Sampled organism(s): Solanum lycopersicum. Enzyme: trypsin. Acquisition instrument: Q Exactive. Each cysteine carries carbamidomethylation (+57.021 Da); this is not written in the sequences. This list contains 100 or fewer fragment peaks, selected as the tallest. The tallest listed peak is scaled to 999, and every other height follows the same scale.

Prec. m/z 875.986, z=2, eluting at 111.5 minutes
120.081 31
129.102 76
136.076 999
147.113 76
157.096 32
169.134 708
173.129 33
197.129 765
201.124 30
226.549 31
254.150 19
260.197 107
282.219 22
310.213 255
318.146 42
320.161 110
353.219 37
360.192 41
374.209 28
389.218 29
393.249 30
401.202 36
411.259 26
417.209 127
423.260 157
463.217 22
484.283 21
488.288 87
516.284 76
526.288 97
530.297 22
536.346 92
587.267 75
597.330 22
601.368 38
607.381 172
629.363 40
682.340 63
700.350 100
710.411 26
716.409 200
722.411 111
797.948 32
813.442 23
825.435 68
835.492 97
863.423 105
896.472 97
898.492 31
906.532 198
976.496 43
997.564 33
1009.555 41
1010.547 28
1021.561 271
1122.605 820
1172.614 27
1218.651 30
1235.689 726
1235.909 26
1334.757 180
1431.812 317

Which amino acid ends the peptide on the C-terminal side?
The residue is lysine (K).

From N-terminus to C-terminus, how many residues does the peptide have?
The peptide has 16 residues.

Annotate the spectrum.
147.11,y1+ +K
260.20,y2+ +L
423.26,y3+ +Y
536.35,y4+ +L
607.38,y5+ +A
722.41,y6+ +D
835.49,y7+ +L
906.53,y8+ +A
1021.56,y9+ +D
1122.61,y10+ +T
1235.69,y11+ +I
1334.76,y12+ +V
1431.81,y13+ +P
716.41,y13++
797.95,y14++ +Y
157.10,b2+ +VG
320.16,b3+ +Y
417.21,b4+ +P
516.28,b5+ +V
629.36,b6+ +I
1218.65,y11-NH3+
129.10,a2+
389.22,a4+
488.29,a5+
601.37,a6+
169.13,internal PV-CO
197.13,internal PV
310.21,internal PVI
318.15,internal GYP
360.19,internal YPV
401.20,internal ITDA
411.26,internal PVIT
463.22,internal DALY
526.29,internal PVITD
136.08,Y immonium

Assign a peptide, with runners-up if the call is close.
VGYPVITDALDALYLK
Confidence in the match: 99%

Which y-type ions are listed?
y1, y2, y3, y4, y5, y6, y7, y8, y9, y10, y11, y12, y13 and y14.

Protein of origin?
Dihydrolipoamide acetyltransferase component of pyruvate dehydrogenase complex (LOC101257857, A0A3Q7GDJ7), residues 265 to 280.

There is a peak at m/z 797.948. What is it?
The ion observed at m/z 797.948 is y14++. It represents the last 14 residues (YPVITDALDALYLK), charge 2+.